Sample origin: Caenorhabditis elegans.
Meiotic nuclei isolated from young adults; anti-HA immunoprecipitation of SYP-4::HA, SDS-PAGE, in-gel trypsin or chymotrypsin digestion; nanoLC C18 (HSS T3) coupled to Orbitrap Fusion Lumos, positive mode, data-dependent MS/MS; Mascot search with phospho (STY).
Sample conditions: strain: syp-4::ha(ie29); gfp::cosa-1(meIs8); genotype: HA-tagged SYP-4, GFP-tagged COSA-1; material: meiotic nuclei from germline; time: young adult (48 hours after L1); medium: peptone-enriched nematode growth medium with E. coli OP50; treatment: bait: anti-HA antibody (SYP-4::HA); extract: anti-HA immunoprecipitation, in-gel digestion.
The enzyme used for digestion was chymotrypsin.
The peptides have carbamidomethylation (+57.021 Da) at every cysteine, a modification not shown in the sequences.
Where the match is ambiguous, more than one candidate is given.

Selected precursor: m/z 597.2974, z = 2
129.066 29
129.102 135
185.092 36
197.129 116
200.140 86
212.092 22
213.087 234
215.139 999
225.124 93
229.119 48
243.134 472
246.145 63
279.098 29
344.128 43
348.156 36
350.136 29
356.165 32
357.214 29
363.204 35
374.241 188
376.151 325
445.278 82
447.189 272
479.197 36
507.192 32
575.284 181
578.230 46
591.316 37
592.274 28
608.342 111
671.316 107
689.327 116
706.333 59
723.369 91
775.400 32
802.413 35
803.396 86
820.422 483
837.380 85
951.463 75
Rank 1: EIMPDYAKNL - almost certain, 99%
Bonds covered: 7 of 9
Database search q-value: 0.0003
Protein: Propionyl-CoA carboxylase beta chain, mitochondrial (pccb-1, Q20676)
Organism: Caenorhabditis elegans
Ion assignments: 246.15 is y2; 374.24 is y3; 445.28 is y4; 608.34 is y5; 723.37 is y6; 820.42 is y7; 951.46 is y8; 243.13 is b2; 229.12 is y2-17; 357.21 is y3-17; 591.32 is y5-17; 802.41 is y7-18; 803.40 is y7-17; 225.12 is b2-18; 356.17 is b3-18; 215.14 is a2; 185.09 is int PD-28; 200.14 is int AK; 213.09 is int PD; 279.10 is int DY; 344.13 is int MPD; 350.14 is int DYA; 363.20 is int YAK; 376.15 is int PDY; 447.19 is int PDYA; 507.19 is int MPDY; 575.28 is int PDYAK; 689.33 is int PDYAKN